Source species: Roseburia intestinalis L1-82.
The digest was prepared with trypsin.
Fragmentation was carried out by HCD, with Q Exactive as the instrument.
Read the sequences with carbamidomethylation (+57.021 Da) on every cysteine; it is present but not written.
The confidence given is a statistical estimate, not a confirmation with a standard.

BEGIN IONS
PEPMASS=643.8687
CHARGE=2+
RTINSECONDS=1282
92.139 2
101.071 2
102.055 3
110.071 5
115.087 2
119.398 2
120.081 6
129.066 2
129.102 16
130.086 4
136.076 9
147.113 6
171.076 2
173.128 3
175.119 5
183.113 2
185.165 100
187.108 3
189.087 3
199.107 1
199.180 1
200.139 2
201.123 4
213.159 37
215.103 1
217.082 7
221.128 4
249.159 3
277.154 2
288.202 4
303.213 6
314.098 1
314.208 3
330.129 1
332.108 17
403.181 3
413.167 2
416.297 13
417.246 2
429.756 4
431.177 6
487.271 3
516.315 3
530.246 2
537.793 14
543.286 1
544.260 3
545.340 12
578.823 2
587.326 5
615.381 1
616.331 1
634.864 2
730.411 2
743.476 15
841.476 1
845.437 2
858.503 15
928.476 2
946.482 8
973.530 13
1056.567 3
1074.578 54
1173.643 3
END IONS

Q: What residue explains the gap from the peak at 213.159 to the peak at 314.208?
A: The difference is 101.049, which corresponds to threonine (T), residue mass 101.048.

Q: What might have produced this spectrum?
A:
  LVTDDVVEIRK (99%)

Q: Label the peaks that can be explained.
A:
ion	m/z
y(1)	147.113
y(2)	303.213
y(3)	416.297
y(4)	545.340
y(6)	743.476
y(7)	858.503
y(7)++	429.756
y(8)	973.530
y(8)++	487.271
y(9)	1074.578
y(9)++	537.793
y(10)	1173.643
y(10)++	587.326
b(2)	213.159
b(3)	314.208
b(5)	544.260
y(1)-H2O	129.102
y(1)-NH3	130.086
y(7)-NH3	841.476
y(9)-H2O	1056.567
a(2)	185.165
p-H2O++	634.864
int. VT-CO	173.128
int. VT-H2O	183.113
int. DV-CO	187.108
int. TD-CO	189.087
int. VT	201.123
int. DV	215.103
int. TD	217.082
int. TDD-H2O	314.098
int. DDV	330.129
int. TDD	332.108
int. VTDD	431.177
imm E	102.055

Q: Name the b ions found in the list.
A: b2, b3 and b5.

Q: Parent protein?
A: HPr kinase/phosphorylase (hprK, C7G5E5), residues 174 to 184.